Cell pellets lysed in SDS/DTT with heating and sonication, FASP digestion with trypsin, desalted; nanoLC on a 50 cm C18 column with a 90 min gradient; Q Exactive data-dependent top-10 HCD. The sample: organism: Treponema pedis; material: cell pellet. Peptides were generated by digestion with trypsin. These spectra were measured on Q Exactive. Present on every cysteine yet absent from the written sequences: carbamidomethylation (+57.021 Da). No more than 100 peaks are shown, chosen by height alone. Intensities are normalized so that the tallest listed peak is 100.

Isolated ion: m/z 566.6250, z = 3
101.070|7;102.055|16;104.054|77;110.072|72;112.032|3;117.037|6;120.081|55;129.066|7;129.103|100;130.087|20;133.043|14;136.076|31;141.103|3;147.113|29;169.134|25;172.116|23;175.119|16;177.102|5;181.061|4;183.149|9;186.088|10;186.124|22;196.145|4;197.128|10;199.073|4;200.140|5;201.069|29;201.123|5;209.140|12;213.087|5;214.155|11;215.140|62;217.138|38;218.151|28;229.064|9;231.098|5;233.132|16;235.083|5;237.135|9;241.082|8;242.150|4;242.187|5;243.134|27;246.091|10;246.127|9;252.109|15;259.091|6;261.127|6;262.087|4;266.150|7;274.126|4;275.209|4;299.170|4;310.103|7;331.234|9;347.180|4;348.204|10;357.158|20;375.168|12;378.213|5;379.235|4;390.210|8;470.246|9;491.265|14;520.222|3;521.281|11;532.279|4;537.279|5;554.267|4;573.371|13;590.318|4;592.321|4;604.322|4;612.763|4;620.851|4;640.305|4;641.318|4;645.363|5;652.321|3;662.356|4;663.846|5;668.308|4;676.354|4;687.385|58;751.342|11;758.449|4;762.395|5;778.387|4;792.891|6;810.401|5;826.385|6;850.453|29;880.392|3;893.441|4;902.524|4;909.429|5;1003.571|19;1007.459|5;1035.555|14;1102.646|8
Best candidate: IEESGFGKYPVCIAK
ID confidence: 0.99
Calculated monoisotopic mass: 1696.8494 Da
Mass error: +2.2 ppm
Measured neutral mass: 1696.853 Da
What each peak is:
102.055 immonium E
120.081 immonium F
129.103 y1-H2O+
130.087 y1-NH3+
133.043 immonium C(cam)
136.076 immonium Y
147.113 y1+
200.140 y2-H2O+
201.123 y2-NH3+
215.140 a2+
218.151 y2+
243.134 b2+
331.234 y3+
357.158 int(PVC)
390.210 int(GFGK)
470.246 int(PVCI)
491.265 y4+
520.222 int(YPVC)
663.846 y12++
687.385 y6+
792.891 y14++
850.453 y7+